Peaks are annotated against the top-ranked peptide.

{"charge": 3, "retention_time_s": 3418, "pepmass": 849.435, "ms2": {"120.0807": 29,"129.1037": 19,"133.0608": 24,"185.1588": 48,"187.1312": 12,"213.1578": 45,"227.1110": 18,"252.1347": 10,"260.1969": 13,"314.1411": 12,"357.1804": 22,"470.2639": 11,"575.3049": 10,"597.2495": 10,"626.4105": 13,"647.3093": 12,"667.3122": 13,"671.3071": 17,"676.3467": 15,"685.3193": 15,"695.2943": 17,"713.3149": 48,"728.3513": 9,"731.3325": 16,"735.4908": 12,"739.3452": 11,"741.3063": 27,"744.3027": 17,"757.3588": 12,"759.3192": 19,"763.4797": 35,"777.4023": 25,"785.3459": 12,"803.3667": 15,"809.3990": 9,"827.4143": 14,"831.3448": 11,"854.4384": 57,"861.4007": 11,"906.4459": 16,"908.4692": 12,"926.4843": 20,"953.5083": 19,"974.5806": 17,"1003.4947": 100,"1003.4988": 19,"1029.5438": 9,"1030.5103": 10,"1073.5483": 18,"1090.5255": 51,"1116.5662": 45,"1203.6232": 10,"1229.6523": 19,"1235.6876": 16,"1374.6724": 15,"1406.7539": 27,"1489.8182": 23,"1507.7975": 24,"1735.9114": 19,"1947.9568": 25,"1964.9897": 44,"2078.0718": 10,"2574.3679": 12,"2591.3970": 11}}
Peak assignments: {"immonium F": 120.0807, "y1-18": 129.1037, "b2": 213.1578, "y2": 260.1969, "y5": 575.3049, "y6": 676.3467, "y7": 777.4023, "b8-18": 809.3990, "b8": 827.4143, "y8": 906.4459, "b9-18": 908.4692, "b9": 926.4843, "y9": 1003.4947, "b10": 1073.5483, "y10": 1090.5255, "y11": 1203.6232, "b12": 1229.6523, "y13": 1374.6724}
ID: IVVDPESSVFVGNLSPETTAEDLK (99%)
Modifications: none
Calculated monoisotopic mass: 2545.2799 Da
Intensity explained: 33%
Bonds covered: 14 of 23
Measured neutral mass: 2545.283 Da

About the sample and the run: Proteolytic enzyme: trypsin.